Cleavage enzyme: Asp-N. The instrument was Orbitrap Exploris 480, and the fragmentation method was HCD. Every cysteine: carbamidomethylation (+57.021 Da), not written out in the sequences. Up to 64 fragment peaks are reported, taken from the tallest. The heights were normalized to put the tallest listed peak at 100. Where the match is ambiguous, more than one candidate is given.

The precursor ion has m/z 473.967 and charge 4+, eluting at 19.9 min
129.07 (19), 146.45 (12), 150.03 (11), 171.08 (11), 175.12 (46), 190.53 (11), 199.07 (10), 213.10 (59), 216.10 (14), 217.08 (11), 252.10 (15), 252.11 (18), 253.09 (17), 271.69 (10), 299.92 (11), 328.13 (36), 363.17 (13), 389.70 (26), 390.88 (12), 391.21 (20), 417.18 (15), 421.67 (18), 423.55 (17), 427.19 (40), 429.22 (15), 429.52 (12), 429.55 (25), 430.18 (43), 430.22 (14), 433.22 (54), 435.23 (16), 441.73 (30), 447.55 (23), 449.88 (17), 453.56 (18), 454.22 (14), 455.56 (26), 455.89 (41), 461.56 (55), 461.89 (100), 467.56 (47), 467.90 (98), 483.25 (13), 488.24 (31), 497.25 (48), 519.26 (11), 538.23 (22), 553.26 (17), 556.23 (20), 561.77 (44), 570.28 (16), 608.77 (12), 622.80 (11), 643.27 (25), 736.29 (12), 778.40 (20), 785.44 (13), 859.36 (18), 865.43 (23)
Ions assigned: y(2) +HG at 213.10, y(3) +D at 328.13, y(4) +V at 427.19, y(5) +E at 556.23, y(6) +S at 643.27, b(3) +GGH at 252.11, b(7) at 778.40, b(7)²⁺ at 389.70, b(8) +S at 865.43, b(8)²⁺ at 433.22, b(9)²⁺ +Q at 497.25, b(10)²⁺ +E at 561.77, y(5)-H2O at 538.23, b(9)-H2O²⁺ at 488.24
Call: GGHIRQESQEQSEVDHG, near certain
Mods: none
Formula: C75H117N27O31
Calculated monoisotopic mass: 1891.8409 Da
Intensity explained: 32%
Bond coverage: 10 of 16
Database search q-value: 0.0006
Precursor neutral mass: 1891.839 Da
Cleavage: one end was not made by the enzyme
Order taken from the database: G1-H3, I4-E7, H16-G17